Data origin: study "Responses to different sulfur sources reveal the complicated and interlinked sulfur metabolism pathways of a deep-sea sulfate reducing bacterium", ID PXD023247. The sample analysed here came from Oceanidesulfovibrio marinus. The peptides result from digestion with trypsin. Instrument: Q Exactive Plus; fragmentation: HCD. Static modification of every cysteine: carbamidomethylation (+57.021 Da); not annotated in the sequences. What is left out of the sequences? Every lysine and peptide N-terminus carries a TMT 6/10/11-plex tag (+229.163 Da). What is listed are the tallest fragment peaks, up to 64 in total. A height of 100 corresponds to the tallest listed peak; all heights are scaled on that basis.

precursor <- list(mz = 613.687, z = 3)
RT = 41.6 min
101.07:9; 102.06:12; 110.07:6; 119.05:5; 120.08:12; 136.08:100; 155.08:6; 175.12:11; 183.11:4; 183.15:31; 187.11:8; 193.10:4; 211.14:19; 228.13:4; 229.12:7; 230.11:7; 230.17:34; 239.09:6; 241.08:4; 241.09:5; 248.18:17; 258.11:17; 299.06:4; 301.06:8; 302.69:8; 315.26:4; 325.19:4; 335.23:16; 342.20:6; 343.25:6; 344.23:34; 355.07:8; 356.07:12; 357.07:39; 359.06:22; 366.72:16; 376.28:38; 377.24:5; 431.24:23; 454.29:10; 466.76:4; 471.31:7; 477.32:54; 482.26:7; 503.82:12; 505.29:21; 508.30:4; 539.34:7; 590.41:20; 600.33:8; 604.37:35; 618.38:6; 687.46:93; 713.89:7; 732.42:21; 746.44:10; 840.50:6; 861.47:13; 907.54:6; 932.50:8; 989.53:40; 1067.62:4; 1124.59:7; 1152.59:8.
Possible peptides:
#1 FGAVQEAGYPLTK, probability 99%
Modified residues: only the fixed ones; Molecular formula: C80[13C]8H137N17[15N]2O23; Theoretical neutral mass: 1838.0344 Da; Bonds covered: 11 of 12; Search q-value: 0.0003; Protein: Choline dehydrogenase (betA, A0ABX6NM91); Observed mass: 1838.039 Da; Cleavage: one end was not made by the enzyme; Residues whose order the peaks leave open: G2-A3
Fragment annotation:
101.07 → immonium Q
102.06 → immonium E
120.08 → immonium F
136.08 → immonium Y
183.15 → internal PL-CO
211.14 → internal PL
228.13 → internal VQ
230.11 → internal QE-CO
230.17 → intact tag
258.11 → internal QE
335.23 → y4-H2O²⁺
344.23 → y4²⁺
376.28 → y1
377.24 → b1
477.32 → y2
505.29 → b3
590.41 → y3
604.37 → b4
687.46 → y4
732.42 → b5
861.47 → b6
907.54 → y6
932.50 → b7
989.53 → b8
1124.59 → a9
1152.59 → b9